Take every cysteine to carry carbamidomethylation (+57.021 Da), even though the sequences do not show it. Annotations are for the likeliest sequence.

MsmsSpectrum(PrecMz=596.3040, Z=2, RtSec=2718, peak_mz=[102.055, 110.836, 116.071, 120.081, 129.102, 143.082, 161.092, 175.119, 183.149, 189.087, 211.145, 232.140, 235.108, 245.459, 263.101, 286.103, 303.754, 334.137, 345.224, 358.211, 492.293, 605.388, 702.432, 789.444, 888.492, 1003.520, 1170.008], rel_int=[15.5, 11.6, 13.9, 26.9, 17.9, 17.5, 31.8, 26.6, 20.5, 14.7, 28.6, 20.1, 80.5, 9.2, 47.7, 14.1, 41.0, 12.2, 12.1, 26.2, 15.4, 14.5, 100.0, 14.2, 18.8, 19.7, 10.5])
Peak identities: imm(E) (102.06), imm(F) (120.08), a2 (161.09), y1 (175.12), int PL-CO (183.15), b2 (189.09), int PL (211.15), y2 (232.14), b3-H2O (286.10), y3 (345.22), int PLF (358.21), y4 (492.29), y6 (702.43), y8 (888.49), y9 (1003.52)
Hits:
* TSDGEPLFIGR (99%)
PTMs: none | Molecular formula: C52H82N14O18 | Calculated monoisotopic mass: 1190.5932 Da | Backbone bonds with an ion: 7 of 10 | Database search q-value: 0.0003 | From protein: RE03883p (Dmel\CG13321, Q7JZZ3) | Observed mass: 1190.593 Da

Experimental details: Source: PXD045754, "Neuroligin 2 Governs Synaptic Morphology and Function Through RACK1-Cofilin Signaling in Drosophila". Species: Drosophila melanogaster. For digestion, trypsin was used. Which instrument and fragmentation? Q Exactive and HCD.